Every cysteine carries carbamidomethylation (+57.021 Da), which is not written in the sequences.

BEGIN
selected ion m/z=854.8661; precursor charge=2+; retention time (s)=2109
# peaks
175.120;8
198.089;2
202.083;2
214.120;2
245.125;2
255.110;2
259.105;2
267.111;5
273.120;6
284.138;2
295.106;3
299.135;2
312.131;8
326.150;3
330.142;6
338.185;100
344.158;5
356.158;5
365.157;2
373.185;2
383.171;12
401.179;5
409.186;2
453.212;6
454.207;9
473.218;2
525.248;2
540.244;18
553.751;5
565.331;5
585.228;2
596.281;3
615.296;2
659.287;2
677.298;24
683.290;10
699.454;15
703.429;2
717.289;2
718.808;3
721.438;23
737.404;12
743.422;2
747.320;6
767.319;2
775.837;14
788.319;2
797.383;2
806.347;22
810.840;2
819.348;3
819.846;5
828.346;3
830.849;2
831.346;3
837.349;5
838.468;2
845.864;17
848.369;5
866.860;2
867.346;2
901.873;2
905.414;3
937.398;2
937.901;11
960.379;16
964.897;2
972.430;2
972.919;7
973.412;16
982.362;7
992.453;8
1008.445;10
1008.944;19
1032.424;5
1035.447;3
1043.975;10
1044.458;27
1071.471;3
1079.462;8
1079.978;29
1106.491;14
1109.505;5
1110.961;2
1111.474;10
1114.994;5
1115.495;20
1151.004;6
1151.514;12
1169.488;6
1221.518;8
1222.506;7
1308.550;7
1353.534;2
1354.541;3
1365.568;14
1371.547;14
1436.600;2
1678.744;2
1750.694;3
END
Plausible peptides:
1. ASGGAGSDNSVEHSDYR: 99%
Modified residues: none
Order not fixed by the main ion series: none
Explained peaks: 175.120 = y1, 198.089 = b3-H2O, 202.083 = NS internal, 245.125 = a4, 255.110 = b4-H2O, 267.111 = EH internal, 273.120 = b4, 326.150 = b5-H2O, 338.185 = y2, 344.158 = b5, 373.185 = a6, 383.171 = b6-H2O, 401.179 = b6, 453.212 = y3, 540.244 = y4, 553.751 = y9++, 585.228 = b8-H2O, 659.287 = y5-H2O, 677.298 = y5, 683.290 = y12++, 717.289 = b9, 718.808 = y13++, 747.320 = y14++, 767.319 = y15-NH3++, 775.837 = y15++, 806.347 = y6, 810.840 = y16-NH3++, 819.348 = y16++, 819.846 = y16++ M+1, 845.864 = precursor-H2O++, 905.414 = y7, 992.453 = y8, 1032.424 = b12, 1106.491 = y9, 1169.488 = b13, 1221.518 = y10, 1308.550 = y11, 1353.534 = b15-H2O, 1354.541 = b15-H2O M+1, 1365.568 = y12, 1371.547 = b15, 1436.600 = y13

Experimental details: The sample was obtained from Homo sapiens. Spectra were acquired by HCD fragmentation.